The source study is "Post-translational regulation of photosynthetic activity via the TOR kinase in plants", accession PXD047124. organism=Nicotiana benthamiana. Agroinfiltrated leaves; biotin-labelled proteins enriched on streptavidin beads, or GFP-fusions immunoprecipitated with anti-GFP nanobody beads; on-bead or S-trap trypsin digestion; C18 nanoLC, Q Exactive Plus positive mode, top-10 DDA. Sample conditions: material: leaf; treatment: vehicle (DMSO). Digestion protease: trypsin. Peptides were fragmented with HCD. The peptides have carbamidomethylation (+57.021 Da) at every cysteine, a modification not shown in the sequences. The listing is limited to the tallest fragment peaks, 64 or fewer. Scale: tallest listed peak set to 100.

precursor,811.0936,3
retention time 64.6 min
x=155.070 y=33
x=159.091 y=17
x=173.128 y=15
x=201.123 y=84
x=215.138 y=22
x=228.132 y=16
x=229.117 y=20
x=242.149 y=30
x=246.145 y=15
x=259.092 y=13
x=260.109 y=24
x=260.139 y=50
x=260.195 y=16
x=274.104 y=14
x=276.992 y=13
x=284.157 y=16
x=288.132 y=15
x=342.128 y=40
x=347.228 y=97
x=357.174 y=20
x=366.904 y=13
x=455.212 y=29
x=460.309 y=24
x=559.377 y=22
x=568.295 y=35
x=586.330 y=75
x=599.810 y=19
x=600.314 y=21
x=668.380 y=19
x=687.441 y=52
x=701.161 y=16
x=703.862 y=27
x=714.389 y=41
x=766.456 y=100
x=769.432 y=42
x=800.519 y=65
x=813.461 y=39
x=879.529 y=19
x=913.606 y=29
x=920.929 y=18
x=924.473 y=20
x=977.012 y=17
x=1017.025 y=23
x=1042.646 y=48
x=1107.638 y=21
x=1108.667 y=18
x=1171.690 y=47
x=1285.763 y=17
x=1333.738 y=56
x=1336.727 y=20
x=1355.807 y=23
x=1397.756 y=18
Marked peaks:
ion	m/z
y3	347.228
a2	201.123
y7	800.519
y6	687.441
y9	1042.646
y10	1171.690
y8	913.606
y4	460.309
y12	1355.807
y5	559.377
b3	357.174
b2	229.117
y2	260.195
int(SAD)	274.104
Matches:
1. DLQSADMSEVAIEELLQVLSLK - very strong, 99%
Mods: none
Molecular formula: C105H179N25O38S
Monoisotopic mass: 2430.2564 Da
Neutral mass: 2430.259 Da
Residues whose order the peaks leave open: D1-L2, S4-V10, A11-I12, L21-K22